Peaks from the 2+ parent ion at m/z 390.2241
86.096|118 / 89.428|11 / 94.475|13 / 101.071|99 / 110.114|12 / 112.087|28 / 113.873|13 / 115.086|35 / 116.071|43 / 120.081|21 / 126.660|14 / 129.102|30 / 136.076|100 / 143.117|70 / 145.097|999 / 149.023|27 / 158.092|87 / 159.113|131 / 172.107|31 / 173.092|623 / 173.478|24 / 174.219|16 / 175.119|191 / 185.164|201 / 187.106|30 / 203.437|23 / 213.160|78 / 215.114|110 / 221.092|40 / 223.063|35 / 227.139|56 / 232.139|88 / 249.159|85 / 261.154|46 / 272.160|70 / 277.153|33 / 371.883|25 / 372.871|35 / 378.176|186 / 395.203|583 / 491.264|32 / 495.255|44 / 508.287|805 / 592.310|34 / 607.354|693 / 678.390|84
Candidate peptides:
  TAVIYGR (confidence 99%)
Modifications: none; Formula: C35H58N10O10; Monoisotopic mass: 778.4337 Da; Mass error: -0.1 ppm; Matched intensity: 85%; Bonds covered: 6 of 6; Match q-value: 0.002; Source protein: Transglutaminase-like domain-containing protein (MEDL_2369, A0A8S3PUC9); Protein positions: 856-862; Taxon: Mytilus edulis; Stretches of unproven order: none
Peak identities: y1 175.119, y2 232.139, y3 395.203, y4 508.287, y5 607.354, y6 678.390, b2 173.092, b3 272.160, y1-NH3 158.092, y2-NH3 215.114, y3-NH3 378.176, y4-NH3 491.264, a2 145.097, internal-VI-CO 185.164, internal-VI 213.160, internal-YG 221.092, internal-IY-CO 249.159, internal-IY 277.153, immonium L/I 86.096, immonium R-NH3 112.087, immonium Y 136.076

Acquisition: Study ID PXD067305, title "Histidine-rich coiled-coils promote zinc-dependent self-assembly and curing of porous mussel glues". In terms of species, the sample is from Mytilus edulis. The protease used was trypsin. MS/MS acquired on Orbitrap Fusion.